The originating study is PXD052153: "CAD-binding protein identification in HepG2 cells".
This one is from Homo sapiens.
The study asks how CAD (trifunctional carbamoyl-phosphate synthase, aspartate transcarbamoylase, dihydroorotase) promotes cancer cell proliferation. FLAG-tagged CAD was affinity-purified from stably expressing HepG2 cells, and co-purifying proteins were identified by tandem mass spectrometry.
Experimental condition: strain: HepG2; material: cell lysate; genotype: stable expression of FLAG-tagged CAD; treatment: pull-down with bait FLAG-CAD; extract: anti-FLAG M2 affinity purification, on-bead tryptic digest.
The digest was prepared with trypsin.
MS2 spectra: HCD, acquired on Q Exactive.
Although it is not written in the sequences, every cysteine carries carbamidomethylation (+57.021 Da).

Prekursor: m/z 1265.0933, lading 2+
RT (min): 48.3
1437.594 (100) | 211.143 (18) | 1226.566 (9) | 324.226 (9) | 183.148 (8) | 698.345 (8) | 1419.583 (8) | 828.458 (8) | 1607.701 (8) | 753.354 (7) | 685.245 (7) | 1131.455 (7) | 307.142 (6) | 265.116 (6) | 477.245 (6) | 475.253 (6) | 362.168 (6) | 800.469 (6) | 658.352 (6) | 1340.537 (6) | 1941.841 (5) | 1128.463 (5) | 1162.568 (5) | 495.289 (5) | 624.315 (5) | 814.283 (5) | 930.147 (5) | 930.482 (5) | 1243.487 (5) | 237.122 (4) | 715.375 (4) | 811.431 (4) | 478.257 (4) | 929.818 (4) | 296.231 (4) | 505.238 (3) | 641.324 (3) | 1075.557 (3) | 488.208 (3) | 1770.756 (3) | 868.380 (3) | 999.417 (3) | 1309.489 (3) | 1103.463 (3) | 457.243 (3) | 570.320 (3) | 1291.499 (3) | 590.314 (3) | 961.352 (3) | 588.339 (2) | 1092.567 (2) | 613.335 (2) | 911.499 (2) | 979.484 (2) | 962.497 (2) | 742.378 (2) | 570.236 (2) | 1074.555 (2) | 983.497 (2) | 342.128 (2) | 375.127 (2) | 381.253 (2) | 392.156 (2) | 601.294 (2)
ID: TYPLIGNYGIPPDEMDEFGLCK [99%]
Formula: C114H169N25O36S2; Mass error: +4.6 ppm; Bonds covered: 17 of 21; Organism: Homo sapiens
Peak identities: 183.148: internal PL-CO, 211.143: internal PL, 237.122: a2, 265.116: b2, 307.142: y2, 324.226: internal PLI, 342.128: internal PDE, 362.168: b3, 392.156: internal GNYG, 457.243: b4-H2O, 475.253: b4, 477.245: y4, 495.289: internal PLIGN, 570.320: b5-H2O, 588.339: b5, 624.315: y5, 658.352: internal PLIGNY, 685.245: internal PPDEMD, 742.378: b7-NH3, 753.354: y6, 868.380: y7, 979.484: b9, 999.417: y8, 1074.555: b10-H2O, 1092.567: b10, 1128.463: y9, 1243.487: y10, 1340.537: y11, 1419.583: y12-H2O, 1437.594: y12, 1607.701: y14, 1770.756: y15, 1941.841: y17